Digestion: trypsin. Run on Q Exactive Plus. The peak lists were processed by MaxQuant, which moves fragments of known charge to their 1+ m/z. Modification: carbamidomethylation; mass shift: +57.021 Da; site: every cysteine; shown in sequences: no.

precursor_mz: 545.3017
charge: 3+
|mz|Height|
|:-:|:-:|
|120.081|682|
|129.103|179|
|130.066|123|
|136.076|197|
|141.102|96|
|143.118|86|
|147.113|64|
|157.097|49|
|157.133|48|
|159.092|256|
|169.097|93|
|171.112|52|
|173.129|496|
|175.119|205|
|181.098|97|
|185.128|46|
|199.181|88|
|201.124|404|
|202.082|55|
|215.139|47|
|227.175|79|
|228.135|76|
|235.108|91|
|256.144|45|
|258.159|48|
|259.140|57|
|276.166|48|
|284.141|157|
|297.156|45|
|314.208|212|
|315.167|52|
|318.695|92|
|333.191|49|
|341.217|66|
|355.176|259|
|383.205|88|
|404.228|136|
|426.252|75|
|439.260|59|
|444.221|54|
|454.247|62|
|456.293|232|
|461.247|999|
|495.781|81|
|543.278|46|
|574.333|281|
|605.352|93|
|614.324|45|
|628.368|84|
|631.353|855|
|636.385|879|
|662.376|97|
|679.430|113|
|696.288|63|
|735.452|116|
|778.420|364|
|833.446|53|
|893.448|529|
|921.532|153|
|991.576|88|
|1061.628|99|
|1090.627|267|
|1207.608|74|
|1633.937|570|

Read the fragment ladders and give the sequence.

With a charge of 3+, the precursor at m/z 545.3017 amounts to 1632.883 Da as a neutral molecule.

y series, reading in from the C-terminus, initial value water plus a proton (19.018):
y1 175.119: +156.101 = R
y2 276.166: +101.047 = T
y3 404.228: +128.062 = Q
y4 461.247: +57.019 = G
y5 574.333: +113.086 = L/I
y6 631.353: +57.020 = G
y7 778.420: +147.067 = F
y8 893.448: +115.028 = D
y? 1207.608: +314.160 = a gap consistent with K + W
Difference between MH+ and the last y ion: 426.28 = a stretch that the mass alone does not identify

Starting from a proton (1.007), the b series reads from the N-terminus:
b2 201.124: +200.117 = a gap consistent with L/I + S, or T + V
b3 314.208: +113.084 = L/I
b? 628.368: +314.160 = a gap consistent with K + W

From b 314.208, y 1207.608 and the neutral mass: 113.08 = L/I
From b 628.368, y 1207.608 and the neutral mass: 201.08 = a gap consistent with N + S
From b 628.368, y 893.448 and the neutral mass: 113.08 = L/I

So far the sequence reads <200.117>LL<201.08>LDFGLGQTR, with masses in place of the unread parts. L = Leu or Ile.

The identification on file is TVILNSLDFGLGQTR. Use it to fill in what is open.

Gap 200.117 -> TV (200.116)
Gap 201.08 -> NS (201.075)
Total: 1632.884 Da calculated, 1632.883 Da from the precursor.

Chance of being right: 0.99
Annotation:
ion	m/z
y4	461.247
y6	631.353
imm. F	120.081
y8	893.448
a2	173.129
b2	201.124
y7	778.420
y5	574.333
b3	314.208
y1	175.119
y3	404.228
internal-IL-CO	199.181
internal-GL-CO	143.118
b6	628.368
internal-IL	227.175
internal-LN	228.135
y11	1207.608
internal-ILN	341.217
y2-NH3	259.140
internal-NS	202.082
y4-NH3	444.221
internal-GL	171.112
internal-LNS	315.167
y2	276.166
y2-H2O	258.159
y6-NH3	614.324
internal-LNS-H2O	297.156